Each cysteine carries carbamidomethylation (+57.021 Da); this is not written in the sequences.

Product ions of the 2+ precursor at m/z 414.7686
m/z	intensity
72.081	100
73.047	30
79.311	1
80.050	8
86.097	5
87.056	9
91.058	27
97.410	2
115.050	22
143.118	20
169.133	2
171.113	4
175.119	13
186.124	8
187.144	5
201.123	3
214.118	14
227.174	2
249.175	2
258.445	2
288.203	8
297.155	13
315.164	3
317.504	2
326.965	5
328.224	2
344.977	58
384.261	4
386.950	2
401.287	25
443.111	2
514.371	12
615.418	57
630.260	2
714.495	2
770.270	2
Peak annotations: 72.08 (V immonium), 86.10 (L/I immonium), 87.06 (a1), 115.05 (b1), 175.12 (y1), 186.12 (a2), 201.12 (internal VT), 214.12 (b2), 227.17 (internal IL), 249.18 (y4-NH3++), 288.20 (y2), 297.16 (b3-H2O), 315.16 (b3), 328.22 (internal TIL), 384.26 (y3-NH3), 401.29 (y3), 514.37 (y4), 615.42 (y5)
Peptide: [+43.0058]-AVTILIR
Estimated probability: 0.85
Alternatives: nothing close
Precursor error: -0.3 ppm; Explained intensity: 63%; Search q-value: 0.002; Measured neutral mass: 827.523 Da; Residues whose order the peaks leave open: none

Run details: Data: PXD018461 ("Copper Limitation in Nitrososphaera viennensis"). The sample derives from Nitrososphaera viennensis EN76. The sample: strain: EN76; material: cells; treatment: copper limitation (TETA chelator); time: 13 days; extract: TRIzol protein extract. The digestion used trypsin. The mass spectrometer was Q Exactive Plus. Multiply charged fragments may be listed at their singly charged m/z, since the data were charge-deconvoluted.